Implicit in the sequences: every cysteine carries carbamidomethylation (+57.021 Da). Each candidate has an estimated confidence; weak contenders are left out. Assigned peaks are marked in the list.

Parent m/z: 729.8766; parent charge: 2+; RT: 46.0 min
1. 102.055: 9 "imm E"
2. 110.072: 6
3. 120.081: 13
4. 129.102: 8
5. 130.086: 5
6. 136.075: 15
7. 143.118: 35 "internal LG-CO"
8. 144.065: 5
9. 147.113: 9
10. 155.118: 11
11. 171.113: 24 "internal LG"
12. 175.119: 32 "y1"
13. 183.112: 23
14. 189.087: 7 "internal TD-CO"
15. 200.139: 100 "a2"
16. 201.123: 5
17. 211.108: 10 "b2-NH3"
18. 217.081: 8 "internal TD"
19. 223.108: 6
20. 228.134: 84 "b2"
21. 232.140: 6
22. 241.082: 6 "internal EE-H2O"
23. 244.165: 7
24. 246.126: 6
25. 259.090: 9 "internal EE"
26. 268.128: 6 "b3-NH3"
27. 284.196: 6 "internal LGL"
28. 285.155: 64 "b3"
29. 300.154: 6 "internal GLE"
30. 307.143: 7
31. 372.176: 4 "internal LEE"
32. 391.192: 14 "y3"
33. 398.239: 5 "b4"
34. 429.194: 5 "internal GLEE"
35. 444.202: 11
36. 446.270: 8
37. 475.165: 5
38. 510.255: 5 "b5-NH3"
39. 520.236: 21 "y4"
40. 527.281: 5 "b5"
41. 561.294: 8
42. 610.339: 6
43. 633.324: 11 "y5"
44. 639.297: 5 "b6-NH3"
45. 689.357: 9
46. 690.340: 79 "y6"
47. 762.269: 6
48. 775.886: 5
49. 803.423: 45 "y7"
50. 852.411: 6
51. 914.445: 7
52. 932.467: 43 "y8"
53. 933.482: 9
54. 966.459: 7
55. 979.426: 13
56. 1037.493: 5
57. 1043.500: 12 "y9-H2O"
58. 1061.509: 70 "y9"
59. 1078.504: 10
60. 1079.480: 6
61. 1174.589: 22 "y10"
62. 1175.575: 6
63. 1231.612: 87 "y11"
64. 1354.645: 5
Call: NLGLEELGIETDR, 99%
PTMs: none; Calculated monoisotopic mass: 1457.7362 Da; Backbone bonds with an ion: 10 of 12; Taxon: Toxoplasma gondii; Order taken from the database: N1-L2, T11-D12

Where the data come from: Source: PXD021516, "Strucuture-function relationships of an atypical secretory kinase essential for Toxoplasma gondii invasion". Sample origin: Toxoplasma gondii GT1. Proteolysis was carried out with trypsin. Measured on Q Exactive Plus.